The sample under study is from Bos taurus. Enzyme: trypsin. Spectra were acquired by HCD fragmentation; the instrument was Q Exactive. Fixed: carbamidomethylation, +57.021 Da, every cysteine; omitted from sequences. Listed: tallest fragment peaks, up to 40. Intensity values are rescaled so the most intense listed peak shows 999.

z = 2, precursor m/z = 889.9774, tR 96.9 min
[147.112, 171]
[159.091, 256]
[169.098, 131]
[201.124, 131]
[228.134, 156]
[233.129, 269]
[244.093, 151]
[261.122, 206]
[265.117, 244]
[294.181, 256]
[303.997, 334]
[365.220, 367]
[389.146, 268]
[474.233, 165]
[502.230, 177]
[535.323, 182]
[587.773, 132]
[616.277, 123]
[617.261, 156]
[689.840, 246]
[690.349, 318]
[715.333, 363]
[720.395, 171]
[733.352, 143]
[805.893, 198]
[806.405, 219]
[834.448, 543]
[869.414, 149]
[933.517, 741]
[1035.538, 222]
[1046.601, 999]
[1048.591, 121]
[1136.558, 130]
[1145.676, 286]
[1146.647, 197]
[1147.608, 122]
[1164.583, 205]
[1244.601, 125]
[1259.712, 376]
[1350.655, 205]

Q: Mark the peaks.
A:
  147.112 y1
  228.134 LN internal
  265.117 a2
  294.181 y2
  365.220 y3
  389.146 b4-H2O
  502.230 b5-H2O
  535.323 y5
  616.277 b6-H2O
  617.261 b6-NH3
  715.333 b7-H2O
  720.395 y7
  733.352 b7
  834.448 y8
  933.517 y9
  1046.601 y10
  1145.676 y11
  1259.712 y12

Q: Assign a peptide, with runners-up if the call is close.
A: EYGGLNVLVNNAGIAFK (confidence 99%)

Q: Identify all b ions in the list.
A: b7.

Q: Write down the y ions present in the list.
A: y1, y2, y3, y5, y7, y8, y9, y10, y11 and y12.

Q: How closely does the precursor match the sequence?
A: Referenced to the computed m/z of 889.9754, the error is +2.2 ppm.